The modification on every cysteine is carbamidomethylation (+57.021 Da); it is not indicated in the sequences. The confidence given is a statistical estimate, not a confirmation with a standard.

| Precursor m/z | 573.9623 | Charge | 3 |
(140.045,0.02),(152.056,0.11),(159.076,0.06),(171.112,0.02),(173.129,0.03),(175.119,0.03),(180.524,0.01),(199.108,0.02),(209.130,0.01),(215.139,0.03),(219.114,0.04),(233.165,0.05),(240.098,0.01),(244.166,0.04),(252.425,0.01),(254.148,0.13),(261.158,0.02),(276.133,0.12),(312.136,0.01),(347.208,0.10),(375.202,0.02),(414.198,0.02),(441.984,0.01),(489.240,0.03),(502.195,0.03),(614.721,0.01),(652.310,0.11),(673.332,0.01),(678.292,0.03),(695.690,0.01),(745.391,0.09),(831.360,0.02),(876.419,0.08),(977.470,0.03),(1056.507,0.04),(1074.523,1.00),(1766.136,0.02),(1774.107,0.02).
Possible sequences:
1) ASLFAGVPTMGDSNKPK [very likely, 90%]
PTMs: none | Formula: C75H122N20O24S | Calculated monoisotopic mass: 1718.8662 Da | Precursor error: -0.6 ppm | Matched intensity: 74% | Bonds covered: 6 of 16 | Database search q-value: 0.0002 | From protein: Surfeit locus protein 4 homolog (sft-4, Q18864) | Residues: 146-162 | Precursor neutral mass: 1718.865 Da | Stretches of unproven order: A1-S2, L3-V7, G11-K15, P16-K17
Labelled peaks: y10 1074.523, b3-H2O 254.148, internal FAG 276.133, y7 745.391, y8 876.419, b2 159.076, internal LF-CO 233.165, y10-H2O 1056.507, y2 244.166, internal FA 219.114, internal PTMGD 502.195, y9 977.470, y9++ 489.240, internal PT-CO 171.112, internal FAGV 375.202, internal LF 261.158, internal PT 199.108

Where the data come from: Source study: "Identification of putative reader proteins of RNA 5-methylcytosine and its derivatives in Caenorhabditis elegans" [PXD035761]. Sample source (organism): Caenorhabditis elegans. Sample conditions: material: whole worm lysate, RNA bait pulldown; time: gravid adult; medium: NGM plates with E. coli HB101. Enzyme used for proteolysis: trypsin. Analysis was carried out on Q Exactive. Processing: isotope clusters collapsed and converted to charge 1; other peaks left as measured.